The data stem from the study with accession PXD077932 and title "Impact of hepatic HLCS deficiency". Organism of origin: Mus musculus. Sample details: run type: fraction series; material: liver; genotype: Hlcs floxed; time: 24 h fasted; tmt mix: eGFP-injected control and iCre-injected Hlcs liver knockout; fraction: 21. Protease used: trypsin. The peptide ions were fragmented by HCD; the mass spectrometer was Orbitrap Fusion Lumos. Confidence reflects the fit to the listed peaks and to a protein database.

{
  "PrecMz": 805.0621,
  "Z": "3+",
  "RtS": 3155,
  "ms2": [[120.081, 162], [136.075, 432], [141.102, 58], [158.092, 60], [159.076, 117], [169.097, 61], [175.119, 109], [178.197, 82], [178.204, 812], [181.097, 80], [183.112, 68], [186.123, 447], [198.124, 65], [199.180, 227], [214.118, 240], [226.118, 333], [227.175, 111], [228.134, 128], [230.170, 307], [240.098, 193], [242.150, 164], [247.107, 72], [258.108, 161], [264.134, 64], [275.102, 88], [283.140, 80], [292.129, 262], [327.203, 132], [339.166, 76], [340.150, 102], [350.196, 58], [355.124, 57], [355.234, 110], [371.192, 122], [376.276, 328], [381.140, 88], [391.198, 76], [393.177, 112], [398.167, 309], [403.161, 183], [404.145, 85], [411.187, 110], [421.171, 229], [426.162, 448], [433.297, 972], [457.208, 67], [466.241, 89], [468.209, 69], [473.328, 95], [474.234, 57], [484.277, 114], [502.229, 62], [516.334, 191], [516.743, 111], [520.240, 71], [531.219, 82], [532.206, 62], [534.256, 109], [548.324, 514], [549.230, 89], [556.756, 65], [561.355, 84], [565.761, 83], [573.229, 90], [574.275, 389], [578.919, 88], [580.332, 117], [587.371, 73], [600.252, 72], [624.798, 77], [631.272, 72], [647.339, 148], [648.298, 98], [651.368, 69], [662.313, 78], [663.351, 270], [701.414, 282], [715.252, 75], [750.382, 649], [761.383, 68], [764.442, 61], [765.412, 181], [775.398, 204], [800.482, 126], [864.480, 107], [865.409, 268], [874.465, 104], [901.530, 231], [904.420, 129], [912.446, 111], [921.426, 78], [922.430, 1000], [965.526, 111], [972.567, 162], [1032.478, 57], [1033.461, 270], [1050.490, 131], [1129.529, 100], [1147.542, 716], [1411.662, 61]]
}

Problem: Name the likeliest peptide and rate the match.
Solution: ILQEYQVQYTPQGDSDDGK(+229.16) (prob. 99%)

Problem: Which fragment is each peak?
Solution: 136.075 Imm-Y, 198.124 int PQ-CO, 199.180 a2, 226.118 int PQ, 227.175 b2, 228.134 int QV, 230.170 cleaved tag, 240.098 int QE-H2O, 242.150 int LQ, 258.108 int QE, 264.134 int YQ-CO, 283.140 int PQG, 292.129 int YQ, 355.234 b3, 371.192 int LQE, 376.276 y1, 391.198 int YQV, 393.177 int QYT, 398.167 int PQGD, 403.161 int QEY-H2O, 421.171 int QEY, 433.297 y2, 484.277 b4, 516.743 y8-H2O++, 520.240 int EYQV, 534.256 int LQEY, 548.324 y3, 549.230 int QEYQ, 565.761 y9-NH3++, 574.275 y9++, 624.798 y10++, 647.339 b5, 663.351 y4, 750.382 y5, 775.398 b6, 865.409 y6, 874.465 b7, 904.420 y7-H2O, 922.430 y7, 1032.478 y8-H2O, 1033.461 y8-NH3, 1050.490 y8, 1129.529 y9-H2O, 1147.542 y9, 1411.662 y11